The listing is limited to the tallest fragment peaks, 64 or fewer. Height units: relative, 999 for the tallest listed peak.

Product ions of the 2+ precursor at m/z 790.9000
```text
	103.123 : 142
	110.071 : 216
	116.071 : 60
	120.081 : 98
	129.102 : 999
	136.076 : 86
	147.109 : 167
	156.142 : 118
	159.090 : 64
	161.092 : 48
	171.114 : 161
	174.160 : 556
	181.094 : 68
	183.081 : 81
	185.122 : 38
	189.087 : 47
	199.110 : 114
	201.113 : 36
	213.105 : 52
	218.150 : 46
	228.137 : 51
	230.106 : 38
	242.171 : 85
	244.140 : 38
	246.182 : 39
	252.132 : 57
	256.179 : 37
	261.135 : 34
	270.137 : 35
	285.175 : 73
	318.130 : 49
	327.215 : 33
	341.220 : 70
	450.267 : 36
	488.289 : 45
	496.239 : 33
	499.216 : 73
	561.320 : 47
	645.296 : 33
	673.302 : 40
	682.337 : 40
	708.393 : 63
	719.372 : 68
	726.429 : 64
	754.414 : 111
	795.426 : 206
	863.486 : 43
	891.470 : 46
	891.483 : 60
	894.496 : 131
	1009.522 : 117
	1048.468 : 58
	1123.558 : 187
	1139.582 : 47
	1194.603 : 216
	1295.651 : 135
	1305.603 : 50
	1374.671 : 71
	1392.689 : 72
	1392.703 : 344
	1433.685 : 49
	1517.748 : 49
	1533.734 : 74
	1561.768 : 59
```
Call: STPTANDVSFSEVVK (fairly high)
Elemental formula: C68H109N17O26
Error: +7.9 ppm
Intensity explained: 42%
Bonds covered: 10 of 14
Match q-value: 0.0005
Precursor neutral mass: 1579.785 Da
Residues whose order the peaks leave open: S1-T2, S11-V13, V14-K15
Marked peaks:
m/z 246.182: y2 +VK
m/z 561.320: y5 +SEV
m/z 708.393: y6 +F
m/z 795.426: y7 +S
m/z 894.496: y8 +V
m/z 1009.522: y9 +D
m/z 1123.558: y10 +N
m/z 1194.603: y11 +A
m/z 1295.651: y12 +T
m/z 1392.703: y13 +P
m/z 189.087: b2 +ST
m/z 129.102: y1-H2O
m/z 161.092: a2
m/z 499.216: internal-PTAND
m/z 120.081: Imm-F

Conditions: The proteins were cleaved with trypsin.